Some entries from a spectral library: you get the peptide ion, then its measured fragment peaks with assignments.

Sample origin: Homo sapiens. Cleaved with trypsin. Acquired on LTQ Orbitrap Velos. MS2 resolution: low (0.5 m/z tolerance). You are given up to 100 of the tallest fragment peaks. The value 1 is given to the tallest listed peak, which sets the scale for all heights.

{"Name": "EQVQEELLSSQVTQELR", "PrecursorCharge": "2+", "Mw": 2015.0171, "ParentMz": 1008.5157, "msms": [[417.14,0.222,"y3"],[418.00,0.047,"y3 iso1"],[545.22,0.224,"y4"],[546.24,0.052,"y4 iso1"],[596.11,0.042,"b5-H2O"],[646.21,0.598,"y5"],[647.17,0.181,"y5 iso1"],[725.18,0.127,"b6-H2O"],[726.15,0.065],[743.20,0.062,"b6"],[745.26,0.270,"y6"],[746.24,0.080,"y6 iso1"],[830.34,0.059,"y14^2"],[838.20,0.207,"b7-H2O"],[839.20,0.091],[840.30,0.033],[841.33,0.034],[856.22,0.137,"b7"],[857.20,0.071,"b7 iso1"],[870.81,0.038],[873.33,0.241,"y7"],[874.31,0.109,"y7 iso1"],[880.01,0.041],[943.23,0.045,"y8-NH3"],[944.21,0.059],[951.24,0.209,"b8-H2O"],[952.29,0.182],[953.21,0.060],[960.38,0.518,"y8"],[961.32,0.227,"y8 iso1"],[962.27,0.037],[969.31,0.541,"b8"],[970.28,0.228,"b8 iso1"],[971.24,0.069],[981.32,0.031],[982.00,0.037],[990.28,0.229],[991.00,0.316],[1012.24,0.039],[1029.30,0.054,"y9-H2O"],[1030.29,0.045],[1031.30,0.035],[1038.36,0.108,"b9-H2O"],[1039.27,0.091,"b9-H2O iso1"],[1047.36,1.000,"y9"],[1048.33,0.496,"y9 iso1"],[1049.31,0.101],[1056.31,0.194,"b9"],[1057.29,0.109,"b9 iso1"],[1058.26,0.032],[1107.33,0.044],[1125.33,0.088,"b10-H2O"],[1126.34,0.049],[1143.41,0.057],[1144.36,0.036],[1160.45,0.323,"y10"],[1161.40,0.170,"y10 iso1"],[1162.26,0.038],[1169.20,0.075],[1207.17,0.043],[1253.35,0.059,"b11-H2O"],[1254.39,0.039],[1271.39,0.062,"b11"],[1272.31,0.057,"b11 iso1"],[1273.50,0.138,"y11"],[1274.45,0.084,"y11 iso1"],[1333.90,0.049],[1352.41,0.155,"b12-H2O"],[1353.45,0.094],[1354.38,0.035],[1370.44,0.368,"b12"],[1371.44,0.199,"b12 iso1"],[1372.35,0.053],[1382.96,0.038],[1388.63,0.041],[1402.51,0.079,"y12"],[1403.50,0.060,"y12 iso1"],[1436.57,0.076],[1453.54,0.052,"b13-H2O"],[1454.40,0.037,"b13-H2O iso1"],[1471.50,0.102,"b13"],[1472.55,0.075,"b13 iso1"],[1531.49,0.071],[1532.59,0.058],[1564.48,0.033],[1581.44,0.065],[1582.45,0.082],[1599.55,0.201,"b14"],[1600.60,0.123,"b14 iso1"],[1601.46,0.058],[1659.57,0.045],[1660.56,0.047],[1710.54,0.035],[1728.56,0.077,"b15"],[1729.54,0.068,"b15 iso1"],[1823.62,0.058],[1824.63,0.033],[1841.65,0.203,"b16"],[1842.77,0.206,"b16 iso1"],[1843.66,0.086]]}
Probability correct: 99%